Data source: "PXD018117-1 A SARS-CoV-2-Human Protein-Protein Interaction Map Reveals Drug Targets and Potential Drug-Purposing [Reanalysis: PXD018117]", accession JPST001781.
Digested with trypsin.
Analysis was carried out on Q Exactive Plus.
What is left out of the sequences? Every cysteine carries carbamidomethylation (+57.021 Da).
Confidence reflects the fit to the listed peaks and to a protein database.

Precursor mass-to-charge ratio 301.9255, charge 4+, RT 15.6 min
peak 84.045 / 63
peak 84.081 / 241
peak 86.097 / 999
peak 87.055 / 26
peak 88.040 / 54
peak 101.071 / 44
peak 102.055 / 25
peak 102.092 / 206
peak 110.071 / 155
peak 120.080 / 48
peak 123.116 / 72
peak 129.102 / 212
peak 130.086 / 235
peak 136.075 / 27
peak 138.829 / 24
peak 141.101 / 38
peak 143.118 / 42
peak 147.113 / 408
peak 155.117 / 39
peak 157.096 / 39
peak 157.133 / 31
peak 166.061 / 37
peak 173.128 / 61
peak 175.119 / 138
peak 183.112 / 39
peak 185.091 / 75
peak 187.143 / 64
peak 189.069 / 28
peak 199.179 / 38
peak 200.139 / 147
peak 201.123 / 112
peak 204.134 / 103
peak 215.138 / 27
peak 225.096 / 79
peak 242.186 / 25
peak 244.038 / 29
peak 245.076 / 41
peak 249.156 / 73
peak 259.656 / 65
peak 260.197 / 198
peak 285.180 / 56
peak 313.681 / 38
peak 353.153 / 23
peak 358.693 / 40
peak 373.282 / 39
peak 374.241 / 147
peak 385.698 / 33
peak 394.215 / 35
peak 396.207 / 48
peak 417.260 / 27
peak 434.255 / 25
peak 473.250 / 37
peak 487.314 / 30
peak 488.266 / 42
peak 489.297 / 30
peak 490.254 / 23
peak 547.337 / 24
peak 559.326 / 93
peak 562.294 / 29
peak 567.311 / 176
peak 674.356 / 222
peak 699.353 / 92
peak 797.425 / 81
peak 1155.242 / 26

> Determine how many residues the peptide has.
11 amino acid residues.

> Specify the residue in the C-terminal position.
Residue: lysine (K).

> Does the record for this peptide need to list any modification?
No modification to report.

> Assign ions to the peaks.
y1+ +K 147.113; y2+ +L 260.197; y5+ +AAS 489.297; y6++ +H 313.681; y10++ 559.326; b2+ +SH 225.096; b3+ +Q 353.153; b6++ +LIH 358.693; b7++ +A 394.215; b9++ +AS 473.250; y1-H2O+ 129.102; y1-NH3+ 130.086; y2-H2O+ 242.186; y4-NH3++ 201.123; b5-NH3+ 562.294; b6-NH3+ 699.353; b7-NH3++ 385.698; imm(Q-NH3) 84.045; imm(K-NH3) 84.081; imm(L/I) 86.097; imm(Q) 101.071; imm(H) 110.071

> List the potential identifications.
SHQLIHAASLK
Probability correct: 0.99
Other candidates: none in contention